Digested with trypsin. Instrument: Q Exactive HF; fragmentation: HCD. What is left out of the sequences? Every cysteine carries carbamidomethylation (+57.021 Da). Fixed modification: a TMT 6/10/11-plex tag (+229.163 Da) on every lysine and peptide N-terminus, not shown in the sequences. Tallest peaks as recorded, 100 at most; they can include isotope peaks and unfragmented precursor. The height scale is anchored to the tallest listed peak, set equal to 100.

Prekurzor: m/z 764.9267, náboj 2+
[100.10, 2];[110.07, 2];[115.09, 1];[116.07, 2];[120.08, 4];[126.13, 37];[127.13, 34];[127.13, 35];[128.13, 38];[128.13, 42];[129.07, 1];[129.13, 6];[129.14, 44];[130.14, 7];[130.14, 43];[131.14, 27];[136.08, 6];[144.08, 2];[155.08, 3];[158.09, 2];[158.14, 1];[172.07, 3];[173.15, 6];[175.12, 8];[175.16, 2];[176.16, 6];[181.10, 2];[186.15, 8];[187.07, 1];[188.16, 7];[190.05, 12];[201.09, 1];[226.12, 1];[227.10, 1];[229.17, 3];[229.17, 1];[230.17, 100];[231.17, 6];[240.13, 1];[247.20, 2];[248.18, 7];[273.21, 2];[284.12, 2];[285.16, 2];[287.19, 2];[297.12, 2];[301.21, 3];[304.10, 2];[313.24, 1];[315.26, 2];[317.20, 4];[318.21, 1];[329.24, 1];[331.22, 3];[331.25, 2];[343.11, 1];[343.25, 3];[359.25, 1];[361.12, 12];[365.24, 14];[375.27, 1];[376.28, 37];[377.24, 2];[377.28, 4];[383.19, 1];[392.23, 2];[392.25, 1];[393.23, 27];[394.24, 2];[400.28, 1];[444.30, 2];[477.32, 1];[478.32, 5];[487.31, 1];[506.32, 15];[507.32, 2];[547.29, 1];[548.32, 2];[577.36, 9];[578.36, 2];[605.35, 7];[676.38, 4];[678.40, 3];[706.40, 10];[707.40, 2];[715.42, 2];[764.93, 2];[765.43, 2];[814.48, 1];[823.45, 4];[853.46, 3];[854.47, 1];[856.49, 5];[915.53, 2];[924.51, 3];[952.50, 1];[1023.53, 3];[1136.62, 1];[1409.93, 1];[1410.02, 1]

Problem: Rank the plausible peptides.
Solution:
1. YLAEFAGGDK (99%)

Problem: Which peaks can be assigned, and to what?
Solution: 230.17 whole tag | 129.14 reporter ion | 130.14 reporter ion | 128.13 reporter ion | 128.13 reporter ion | 126.13 reporter ion | 376.28 y1 | 127.13 reporter ion | 127.13 reporter ion | 393.23 b1 | 131.14 reporter ion | 506.32 b2 | 365.24 a1 | 706.40 b4 | 577.36 b3 | 605.35 y4 | 130.14 reporter ion | 129.13 reporter ion | 231.17 whole tag iso1 | 136.08 immonium Y | 478.32 a2 | 676.38 y5 | 120.08 immonium F | 377.28 y1 iso1 | 823.45 y6 | 853.46 b5 | 1023.53 y8 | 924.51 b6 | 678.40 a4 | 394.24 b1 iso1 | 707.40 b4 iso1 | 548.32 y3 | 507.32 b2 iso1 | 764.93 parent^2+ | 765.43 parent^2+ iso1 | 578.36 b3 iso1 | 1136.62 y9 | 854.47 b5 iso1 | 952.50 y7 | 359.25 y1-NH3

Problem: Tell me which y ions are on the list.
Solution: y1, y3, y4, y5, y6, y7, y8 and y9.

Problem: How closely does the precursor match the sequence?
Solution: Theoretical m/z 764.9242; mass error +3.2 ppm.

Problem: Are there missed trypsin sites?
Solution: None were missed.